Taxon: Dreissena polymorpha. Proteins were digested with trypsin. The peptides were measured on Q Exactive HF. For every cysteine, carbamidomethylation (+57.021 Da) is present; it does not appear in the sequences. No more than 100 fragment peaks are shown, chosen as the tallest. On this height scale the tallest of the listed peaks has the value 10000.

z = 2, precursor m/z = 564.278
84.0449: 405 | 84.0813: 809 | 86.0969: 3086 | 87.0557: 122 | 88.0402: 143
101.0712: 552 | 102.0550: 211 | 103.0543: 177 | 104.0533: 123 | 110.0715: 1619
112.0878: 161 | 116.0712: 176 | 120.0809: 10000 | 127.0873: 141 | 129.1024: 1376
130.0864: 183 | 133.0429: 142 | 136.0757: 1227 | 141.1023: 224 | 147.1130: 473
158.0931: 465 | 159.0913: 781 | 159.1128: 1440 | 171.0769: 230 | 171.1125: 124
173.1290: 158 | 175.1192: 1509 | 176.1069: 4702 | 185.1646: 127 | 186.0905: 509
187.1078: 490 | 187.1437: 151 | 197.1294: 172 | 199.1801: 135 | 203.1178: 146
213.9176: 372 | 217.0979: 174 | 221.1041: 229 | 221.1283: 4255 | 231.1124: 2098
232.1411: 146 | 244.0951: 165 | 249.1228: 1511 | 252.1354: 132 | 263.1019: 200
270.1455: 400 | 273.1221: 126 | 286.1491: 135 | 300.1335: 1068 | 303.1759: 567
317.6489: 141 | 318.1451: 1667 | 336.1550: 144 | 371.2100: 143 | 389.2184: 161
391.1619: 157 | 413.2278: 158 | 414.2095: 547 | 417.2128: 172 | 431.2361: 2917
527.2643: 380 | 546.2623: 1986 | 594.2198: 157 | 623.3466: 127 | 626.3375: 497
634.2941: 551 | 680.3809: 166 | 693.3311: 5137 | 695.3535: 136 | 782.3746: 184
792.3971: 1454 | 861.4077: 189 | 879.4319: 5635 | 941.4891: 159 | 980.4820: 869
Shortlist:
- FTSVFDQAGR: 0.99
Explained intensity: 66%
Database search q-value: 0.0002
Source protein: beta-N-acetylhexosaminidase (DPMN_001001, A0A9D4MGY9)
Residues: 298-307
Organism: Dreissena polymorpha
Residues whose order the peaks leave open: none
Fragment assignments:
* 120.08 = imm. F
* 879.43 = y8
* 693.33 = y6
* 221.13 = a2
* 431.24 = y4
* 231.11 = b2-18
* 546.26 = y5
* 318.15 = b3-18
* 249.12 = b2
* 175.12 = y1
* 792.40 = y7
* 159.11 = int. SV-28
* 980.48 = y9
* 303.18 = y3
* 101.07 = imm. Q
* 414.21 = y4-17
* 187.11 = int. SV
* 158.09 = y1-17
* 84.04 = imm. Q-17
* 263.10 = int. FD
* 417.21 = b4-18
* 244.10 = int. DQ
* 112.09 = imm. R-17
* 413.23 = y4-18
* 391.16 = int. FDQ
* 232.14 = y2
* 336.16 = b3
* 88.04 = imm. D
* 286.15 = y3-17